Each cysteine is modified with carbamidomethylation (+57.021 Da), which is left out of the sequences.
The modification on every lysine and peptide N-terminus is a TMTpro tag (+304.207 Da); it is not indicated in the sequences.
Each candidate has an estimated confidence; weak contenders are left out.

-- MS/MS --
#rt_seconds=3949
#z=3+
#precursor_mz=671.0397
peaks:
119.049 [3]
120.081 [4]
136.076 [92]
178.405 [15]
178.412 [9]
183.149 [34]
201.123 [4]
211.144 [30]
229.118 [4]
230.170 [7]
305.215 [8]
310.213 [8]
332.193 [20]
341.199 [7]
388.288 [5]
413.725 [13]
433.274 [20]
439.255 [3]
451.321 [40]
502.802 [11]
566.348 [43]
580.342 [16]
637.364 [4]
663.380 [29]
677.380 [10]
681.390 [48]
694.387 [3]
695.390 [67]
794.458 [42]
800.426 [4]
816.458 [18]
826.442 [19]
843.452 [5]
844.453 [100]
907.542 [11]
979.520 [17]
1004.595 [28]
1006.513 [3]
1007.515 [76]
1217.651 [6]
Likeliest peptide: QFTYYPLVEDK
Estimated probability: 99%
PTMs: only the fixed ones
Explained intensity: 89%
Cleavages seen: 10 of 10
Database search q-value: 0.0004
Protein match: Nuclear factor NF-kappa-B p100 subunit (NFKB2, Q00653)
Location: 322-332
Organism: Homo sapiens
Fragment annotation: imm F = 120.08 | imm Y = 136.08 | int. PL-CO = 183.15 | int. VE-CO = 201.12 | int. PL = 211.14 | int. VE = 229.12 | intact tag = 305.22 | int. PLV = 310.21 | b1 = 433.27 | int. PLVE = 439.26 | y1 = 451.32 | y6^2+ = 502.80 | y2 = 566.35 | b2 = 580.34 | b3-H2O = 663.38 | y3-H2O = 677.38 | b3 = 681.39 | y3 = 695.39 | y4 = 794.46 | a4 = 816.46 | b4-H2O = 826.44 | b4 = 844.45 | y5 = 907.54 | a5 = 979.52 | y6 = 1004.60 | b5 = 1007.52 | b7 = 1217.65

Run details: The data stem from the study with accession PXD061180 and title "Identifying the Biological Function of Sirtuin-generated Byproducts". The sample derives from Homo sapiens. Sample details: strain: HCT116; material: cell lysate; extract: soluble fraction after 48-58 °C heat gradient; multiplexed treatments: water control, O-acetyl-ADP-ribose, ADP-ribose, nicotinamide, NAD, AMP (1 mM each). Protease used: trypsin. Measured on Orbitrap Fusion Lumos (HCD).